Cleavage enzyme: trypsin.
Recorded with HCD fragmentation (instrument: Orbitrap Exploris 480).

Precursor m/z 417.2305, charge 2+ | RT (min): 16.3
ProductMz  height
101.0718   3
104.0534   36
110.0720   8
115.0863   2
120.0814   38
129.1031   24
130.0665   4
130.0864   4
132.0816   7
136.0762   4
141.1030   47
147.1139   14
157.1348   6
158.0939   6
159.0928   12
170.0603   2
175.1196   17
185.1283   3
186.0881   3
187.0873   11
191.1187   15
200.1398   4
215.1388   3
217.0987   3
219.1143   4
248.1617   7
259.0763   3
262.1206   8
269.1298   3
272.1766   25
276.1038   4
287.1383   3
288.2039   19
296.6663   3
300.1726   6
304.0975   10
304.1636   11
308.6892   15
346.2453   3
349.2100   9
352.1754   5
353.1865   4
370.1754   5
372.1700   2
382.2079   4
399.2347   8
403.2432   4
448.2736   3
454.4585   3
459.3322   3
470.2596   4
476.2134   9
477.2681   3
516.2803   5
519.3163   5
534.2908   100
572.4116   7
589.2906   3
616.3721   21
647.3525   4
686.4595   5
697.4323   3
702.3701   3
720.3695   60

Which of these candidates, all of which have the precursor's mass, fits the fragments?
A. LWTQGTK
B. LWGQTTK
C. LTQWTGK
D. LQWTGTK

B, i.e. LWGQTTK. Counting the matched b and y ions gives 5 for A, 7 for B, 3 for C and 3 for D.

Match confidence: 0.99
Fragment assignments:
- 147.1139: y1
- 248.1617: y2
- 349.2100: y3
- 477.2681: y4
- 534.2908: y5
- 720.3695: y6
- 300.1726: b2
- 129.1031: y1-H2O
- 130.0864: y1-NH3
- 516.2803: y5-H2O
- 352.1754: y6-NH3++
- 272.1766: a2
- 287.1383: int(GQT)
- 372.1700: int(WGQ)
- 101.0718: imm(Q)
- 159.0928: imm(W)